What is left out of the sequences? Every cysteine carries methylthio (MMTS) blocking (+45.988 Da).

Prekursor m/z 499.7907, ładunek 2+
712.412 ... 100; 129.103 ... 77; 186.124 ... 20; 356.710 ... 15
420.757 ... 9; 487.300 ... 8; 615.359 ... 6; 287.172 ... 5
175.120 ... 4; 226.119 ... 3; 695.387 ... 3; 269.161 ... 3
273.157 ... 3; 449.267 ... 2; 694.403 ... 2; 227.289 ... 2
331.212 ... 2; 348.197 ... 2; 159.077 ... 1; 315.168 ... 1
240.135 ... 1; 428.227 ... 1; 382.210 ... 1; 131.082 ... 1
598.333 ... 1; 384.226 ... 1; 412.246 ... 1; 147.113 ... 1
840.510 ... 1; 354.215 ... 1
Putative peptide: TGKPQGVGVR
Confidence in the match: 0.99
Competing matches: n/a
Modified residues: none
Elemental formula: C42H75N15O13
Mass error: -0.0 ppm
Bonds covered: 7 of 9
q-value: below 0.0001
Residues whose order the peaks leave open: G6-V7, G8-V9
Matched peaks:
712.412 ... 100 (y7); 129.103 ... 77 (?); 186.124 ... 20 (GK internal); 356.710 ... 15 (y7++)
420.757 ... 9 (y8++); 487.300 ... 8 (y5); 615.359 ... 6 (y6); 287.172 ... 5 (b3)
175.120 ... 4 (y1); 226.119 ... 3 (PQ internal); 695.387 ... 3 (y7-NH3); 269.161 ... 3 (b3-H2O)
273.157 ... 3 (?); 449.267 ... 2 (y9++); 694.403 ... 2 (?); 227.289 ... 2 (?)
331.212 ... 2 (y3); 348.197 ... 2 (y7-NH3++); 159.077 ... 1 (b2); 315.168 ... 1 (?)
240.135 ... 1 (?); 428.227 ... 1 (?); 382.210 ... 1 (PQGV internal); 131.082 ... 1 (a2)
598.333 ... 1 (y6-NH3); 384.226 ... 1 (b4); 412.246 ... 1 (y8-NH3++); 147.113 ... 1 (?)
840.510 ... 1 (y8); 354.215 ... 1 (KPQ internal)

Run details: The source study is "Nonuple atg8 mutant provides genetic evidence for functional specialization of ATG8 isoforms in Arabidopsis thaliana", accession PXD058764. Organism of origin: Arabidopsis thaliana. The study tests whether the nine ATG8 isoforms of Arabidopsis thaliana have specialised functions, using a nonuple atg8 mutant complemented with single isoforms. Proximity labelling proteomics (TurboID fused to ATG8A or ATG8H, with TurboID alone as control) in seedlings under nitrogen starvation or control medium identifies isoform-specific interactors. Sample conditions: strain: Col-0; material: seedlings, 7-day-old; extract: streptavidin pull-down of biotinylated proteins, on-bead trypsin digest. Proteins were cut into peptides with trypsin. Fragmentation was carried out by HCD, with Orbitrap Exploris 480 as the instrument.